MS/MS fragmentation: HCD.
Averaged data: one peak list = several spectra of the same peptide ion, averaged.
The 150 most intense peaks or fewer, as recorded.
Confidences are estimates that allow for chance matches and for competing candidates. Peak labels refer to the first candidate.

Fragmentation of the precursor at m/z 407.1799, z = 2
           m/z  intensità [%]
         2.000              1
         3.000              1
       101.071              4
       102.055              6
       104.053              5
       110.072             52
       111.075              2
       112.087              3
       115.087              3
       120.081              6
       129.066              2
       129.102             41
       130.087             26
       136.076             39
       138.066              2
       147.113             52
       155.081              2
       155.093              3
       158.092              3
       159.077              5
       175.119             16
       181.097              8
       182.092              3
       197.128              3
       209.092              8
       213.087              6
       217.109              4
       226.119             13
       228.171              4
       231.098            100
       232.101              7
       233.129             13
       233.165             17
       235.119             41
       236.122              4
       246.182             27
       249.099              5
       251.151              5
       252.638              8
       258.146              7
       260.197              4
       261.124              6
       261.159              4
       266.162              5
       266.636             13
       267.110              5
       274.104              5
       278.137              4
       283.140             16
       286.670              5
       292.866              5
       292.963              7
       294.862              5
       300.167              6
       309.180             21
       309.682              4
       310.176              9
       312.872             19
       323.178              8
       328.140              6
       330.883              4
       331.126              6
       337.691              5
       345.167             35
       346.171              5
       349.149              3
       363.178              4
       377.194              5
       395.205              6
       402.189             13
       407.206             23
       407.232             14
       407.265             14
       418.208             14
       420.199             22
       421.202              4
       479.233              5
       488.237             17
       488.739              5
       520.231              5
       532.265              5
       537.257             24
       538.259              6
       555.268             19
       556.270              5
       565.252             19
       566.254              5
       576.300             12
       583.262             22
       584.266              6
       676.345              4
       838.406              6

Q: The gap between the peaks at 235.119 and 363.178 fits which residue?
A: The spacing of 128.059 matches glutamine (Q), whose residue mass is 128.059.

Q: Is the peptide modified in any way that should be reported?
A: The answer is no.

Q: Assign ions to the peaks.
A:
| m/z | ion |
|---|---|
| 101.071 | Q immonium |
| 110.072 | H immonium |
| 111.075 | H immonium isotope |
| 136.076 | Y immonium |
| 213.087 | y2-H2O |
| 217.109 | b2-H2O |
| 231.098 | y2 |
| 232.101 | y2 isotope |
| 235.119 | b2 |
| 236.122 | b2 isotope |
| 283.140 | internal PQG |
| 345.167 | b3-H2O |
| 346.171 | b3-H2O isotope |
| 349.149 | internal QGY |
| 363.178 | b3 |
| 402.189 | b4-H2O |
| 420.199 | b4 |
| 421.202 | b4 isotope |
| 555.268 | a5 |
| 556.270 | a5 isotope |
| 565.252 | b5-H2O |
| 566.254 | b5-H2O isotope |
| 583.262 | b5 |
| 584.266 | b5 isotope |

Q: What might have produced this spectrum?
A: {"HPQGYPD": "95%"}

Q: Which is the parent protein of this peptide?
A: UDP-glucose 4-epimerase (galE, P09147), residues 332 to 338.

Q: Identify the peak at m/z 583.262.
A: The peak at m/z 583.262 is the ion b5, which here means the first 5 residues (HPQGY), charge 1+.

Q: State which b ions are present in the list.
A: b2, b3, b4 and b5.

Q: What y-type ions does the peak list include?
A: y2.